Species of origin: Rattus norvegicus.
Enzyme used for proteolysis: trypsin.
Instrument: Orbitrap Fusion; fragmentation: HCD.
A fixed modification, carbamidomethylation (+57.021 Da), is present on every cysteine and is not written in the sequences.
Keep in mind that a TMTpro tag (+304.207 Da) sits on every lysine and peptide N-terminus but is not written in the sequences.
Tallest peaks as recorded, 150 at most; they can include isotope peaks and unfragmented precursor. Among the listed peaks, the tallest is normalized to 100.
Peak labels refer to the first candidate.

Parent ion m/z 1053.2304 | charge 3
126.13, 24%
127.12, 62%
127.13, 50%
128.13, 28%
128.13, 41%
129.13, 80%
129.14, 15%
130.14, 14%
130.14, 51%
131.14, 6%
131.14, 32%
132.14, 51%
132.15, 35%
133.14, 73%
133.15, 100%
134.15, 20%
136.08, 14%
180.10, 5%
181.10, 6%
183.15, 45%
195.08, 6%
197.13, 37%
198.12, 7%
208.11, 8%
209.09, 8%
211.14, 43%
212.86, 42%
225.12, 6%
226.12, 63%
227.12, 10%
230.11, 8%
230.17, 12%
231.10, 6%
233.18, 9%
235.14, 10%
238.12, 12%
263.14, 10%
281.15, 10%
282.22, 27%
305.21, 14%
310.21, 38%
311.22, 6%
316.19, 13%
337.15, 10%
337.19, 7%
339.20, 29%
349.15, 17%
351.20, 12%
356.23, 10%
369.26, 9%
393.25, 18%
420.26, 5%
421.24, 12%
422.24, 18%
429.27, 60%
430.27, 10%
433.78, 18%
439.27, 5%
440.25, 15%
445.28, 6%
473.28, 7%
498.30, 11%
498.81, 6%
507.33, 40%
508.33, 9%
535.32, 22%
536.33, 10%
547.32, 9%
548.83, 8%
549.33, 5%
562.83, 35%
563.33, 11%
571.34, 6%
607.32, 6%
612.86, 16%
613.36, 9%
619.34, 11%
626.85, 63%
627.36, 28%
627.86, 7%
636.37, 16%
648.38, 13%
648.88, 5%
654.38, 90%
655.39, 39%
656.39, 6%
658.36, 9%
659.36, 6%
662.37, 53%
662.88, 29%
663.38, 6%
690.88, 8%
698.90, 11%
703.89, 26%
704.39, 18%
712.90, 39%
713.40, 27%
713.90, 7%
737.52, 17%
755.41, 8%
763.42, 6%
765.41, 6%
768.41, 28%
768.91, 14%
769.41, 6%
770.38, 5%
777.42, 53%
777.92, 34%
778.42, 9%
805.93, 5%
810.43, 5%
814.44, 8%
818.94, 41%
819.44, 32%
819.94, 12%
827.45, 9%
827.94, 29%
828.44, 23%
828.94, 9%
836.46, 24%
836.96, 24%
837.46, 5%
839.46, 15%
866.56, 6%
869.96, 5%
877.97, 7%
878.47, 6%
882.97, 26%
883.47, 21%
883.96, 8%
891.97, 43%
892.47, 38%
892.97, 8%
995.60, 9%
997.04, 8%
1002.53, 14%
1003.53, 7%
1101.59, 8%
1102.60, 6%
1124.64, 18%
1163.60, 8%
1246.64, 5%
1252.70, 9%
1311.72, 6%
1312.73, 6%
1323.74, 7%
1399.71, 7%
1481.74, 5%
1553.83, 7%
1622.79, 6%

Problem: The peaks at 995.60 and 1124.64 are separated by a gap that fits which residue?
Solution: The residue mass of glutamate (E) is 129.04, which matches the gap of 129.04.

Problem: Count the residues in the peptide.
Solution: 24 amino acid residues.

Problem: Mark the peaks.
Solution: 737.52: b1+ +K, 369.26: b1++, 866.56: b2+ +E, 433.78: b2++, 995.60: b3+ +E, 498.30: b3++, 1124.64: b4+ +E, 562.83: b4++, 1252.70: b5+ +Q, 626.85: b5++, 1323.74: b6+ +A, 662.37: b6++, 712.90: b7++ +T, 1553.83: b8+ +E, 777.42: b8++, 827.94: b9++ +T, 891.97: b10++ +Q, 997.04: b12++ +PI, 703.89: b7-H2O++, 768.41: b8-H2O++, 818.94: b9-H2O++, 882.97: b10-H2O++, 310.21: int(PIV), 339.20: int(QPI), 440.25: int(TQPI), 473.28: int(PIVY), 136.08: immonium Y, 305.21: tag ion, 126.13: reporter ion, 127.12: reporter ion, 127.13: reporter ion, 128.13: reporter ion, 128.13: reporter ion, 129.13: reporter ion, 129.14: reporter ion, 130.14: reporter ion, 130.14: reporter ion, 131.14: reporter ion, 131.14: reporter ion, 132.14: reporter ion, 132.15: reporter ion, 133.14: reporter ion, 133.15: reporter ion, 134.15: reporter ion, 311.22: int(PIV) iso1, 498.81: b3++ iso1, 563.33: b4++ iso1, 627.36: b5++ iso1, 627.86: b5++ iso2, 662.88: b6++ iso1, 663.38: b6++ iso2, 704.39: b7-H2O++ iso1, 713.40: b7++ iso1, 713.90: b7++ iso2, 768.91: b8-H2O++ iso1, 769.41: b8-H2O++ iso2, 777.92: b8++ iso1, 778.42: b8++ iso2, 819.44: b9-H2O++ iso1, 819.94: b9-H2O++ iso2, 828.44: b9++ iso1, 828.94: b9++ iso2, 883.47: b10-H2O++ iso1, 883.96: b10-H2O++ iso2, 892.47: b10++ iso1, 892.97: b10++ iso2

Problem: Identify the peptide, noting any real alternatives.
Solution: KEEEQATETQPIVYAPISASSASI (confidence 0.99)

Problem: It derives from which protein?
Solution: Clathrin heavy chain (Cltc, A0ABK0LMT5), residues 1628 to 1651.

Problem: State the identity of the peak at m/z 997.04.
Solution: m/z: 997.04 | Ion: b12++ | Description: the first 12 residues (KEEEQATETQPI), charge 2+

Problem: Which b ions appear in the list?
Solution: b1, b2, b3, b4, b5, b6, b7, b8, b9, b10 and b12.

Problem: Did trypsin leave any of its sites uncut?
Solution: 1 missed: after K1.